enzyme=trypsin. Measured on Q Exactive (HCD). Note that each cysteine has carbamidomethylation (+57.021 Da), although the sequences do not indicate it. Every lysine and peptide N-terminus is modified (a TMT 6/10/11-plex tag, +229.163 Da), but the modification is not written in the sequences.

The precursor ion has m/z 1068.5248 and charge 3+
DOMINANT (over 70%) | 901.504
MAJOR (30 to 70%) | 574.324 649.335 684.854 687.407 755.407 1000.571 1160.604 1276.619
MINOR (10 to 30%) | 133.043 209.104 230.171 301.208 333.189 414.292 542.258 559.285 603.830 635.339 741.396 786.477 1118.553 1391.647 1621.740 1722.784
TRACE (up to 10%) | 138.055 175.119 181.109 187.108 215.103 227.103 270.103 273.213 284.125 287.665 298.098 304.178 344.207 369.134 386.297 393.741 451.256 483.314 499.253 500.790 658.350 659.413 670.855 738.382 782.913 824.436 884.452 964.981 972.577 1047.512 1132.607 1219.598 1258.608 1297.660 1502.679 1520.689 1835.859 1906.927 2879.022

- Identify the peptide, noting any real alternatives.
  AICIVDVCHALTTEDGTAYEPVPEGTR
How sure: near certain, 99%

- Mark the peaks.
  [(133.043, "imm(C(cam))"), (175.119, "y1"), (181.109, "internal HA-CO"), (187.108, "internal VD-CO"), (209.104, "internal HA"), (215.103, "internal VD"), (227.103, "internal EP"), (230.171, "intact tag"), (270.103, "internal CH-CO"), (273.213, "a1"), (284.125, "internal PEG"), (298.098, "internal CH"), (301.208, "b1"), (333.189, "y3"), (369.134, "internal CHA"), (386.297, "a2"), (414.292, "b2"), (542.258, "y5-NH3"), (559.285, "y5"), (574.324, "b3"), (649.335, "b9^2"), (658.350, "y6"), (659.413, "a4"), (684.854, "b10^2"), (687.407, "b4"), (738.382, "y7-NH3"), (741.396, "b11^2"), (755.407, "y7"), (782.913, "b12-H2O^2"), (786.477, "b5"), (884.452, "y8"), (901.504, "b6"), (972.577, "a7"), (1000.571, "b7"), (1047.512, "y9"), (1118.553, "y10"), (1132.607, "a8"), (1160.604, "b8"), (1219.598, "y11"), (1258.608, "y12-H2O"), (1276.619, "y12"), (1297.660, "b9"), (1391.647, "y13"), (1502.679, "y14-H2O"), (1520.689, "y14"), (1621.740, "y15"), (1722.784, "y16"), (1835.859, "y17")]

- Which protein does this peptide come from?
  Disintegrin and metalloproteinase domain-containing protein 8 (ADAM8, P78325), residues 564 to 590.

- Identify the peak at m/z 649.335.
  At m/z 649.335: b9^2, corresponding to the first 9 residues (AICIVDVCH), charge 2+.